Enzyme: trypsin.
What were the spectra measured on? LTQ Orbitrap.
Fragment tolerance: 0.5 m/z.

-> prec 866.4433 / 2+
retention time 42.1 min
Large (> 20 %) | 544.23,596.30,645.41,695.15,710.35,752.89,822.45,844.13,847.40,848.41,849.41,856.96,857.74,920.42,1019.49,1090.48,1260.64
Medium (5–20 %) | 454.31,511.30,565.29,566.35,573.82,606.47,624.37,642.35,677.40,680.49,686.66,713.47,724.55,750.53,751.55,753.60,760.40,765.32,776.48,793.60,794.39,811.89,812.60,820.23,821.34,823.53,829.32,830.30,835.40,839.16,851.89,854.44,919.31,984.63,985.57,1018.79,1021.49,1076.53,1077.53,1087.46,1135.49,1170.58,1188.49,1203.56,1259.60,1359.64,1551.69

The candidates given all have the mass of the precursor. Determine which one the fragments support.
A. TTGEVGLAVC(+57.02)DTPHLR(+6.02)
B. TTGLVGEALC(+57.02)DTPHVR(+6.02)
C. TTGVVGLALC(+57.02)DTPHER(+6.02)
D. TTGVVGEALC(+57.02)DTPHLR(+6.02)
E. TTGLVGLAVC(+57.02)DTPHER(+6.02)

E, peptide TTGLVGLAVC(+57.02)DTPHER(+6.02). Matched b and y ions per candidate: 3 for A, 7 for B, 10 for C, 3 for D and 18 for E.

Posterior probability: 99%
What each peak is:
454.31,b5-H2O
511.30,b6-H2O
544.23,y4
624.37,b7-H2O
642.35,b7
645.41,y5
680.49,y12²⁺
713.47,b8
760.40,y6
765.32,y14²⁺
776.48,b15²⁺
812.60,b9
857.74,parent-H2O²⁺
920.42,y7
1019.49,y8
1087.46,b11
1090.48,y9
1170.58,b12-H2O
1188.49,b12
1203.56,y10
1260.64,y11
1359.64,y12
1551.69,b15